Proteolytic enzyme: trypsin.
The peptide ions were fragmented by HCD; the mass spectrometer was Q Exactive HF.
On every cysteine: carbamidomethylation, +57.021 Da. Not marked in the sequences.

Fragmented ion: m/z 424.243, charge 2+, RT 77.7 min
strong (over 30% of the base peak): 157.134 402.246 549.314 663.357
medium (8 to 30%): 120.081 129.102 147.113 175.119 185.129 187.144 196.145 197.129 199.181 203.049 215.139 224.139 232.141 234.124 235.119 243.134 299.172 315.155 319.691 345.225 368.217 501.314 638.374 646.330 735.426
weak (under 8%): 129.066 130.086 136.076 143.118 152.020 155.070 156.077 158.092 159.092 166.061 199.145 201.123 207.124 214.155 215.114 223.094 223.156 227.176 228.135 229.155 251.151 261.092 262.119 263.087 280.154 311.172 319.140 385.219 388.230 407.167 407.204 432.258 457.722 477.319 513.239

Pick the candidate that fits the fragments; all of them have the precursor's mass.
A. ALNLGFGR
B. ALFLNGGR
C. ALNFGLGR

ALNFGLGR, candidate C.

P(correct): 0.99
Identified fragments: imm. F (120.081); a2 (157.134); y1-NH3 (158.092); y1 (175.119); b2 (185.129); y2-NH3 (215.114); LN internal (228.135); y2 (232.141); NF-CO internal (234.124); NF internal (262.119); b3 (299.172); NFG internal (319.140); y3 (345.225); y4-NH3 (385.219); y4 (402.246); y5 (549.314); y6-NH3 (646.330); y6 (663.357)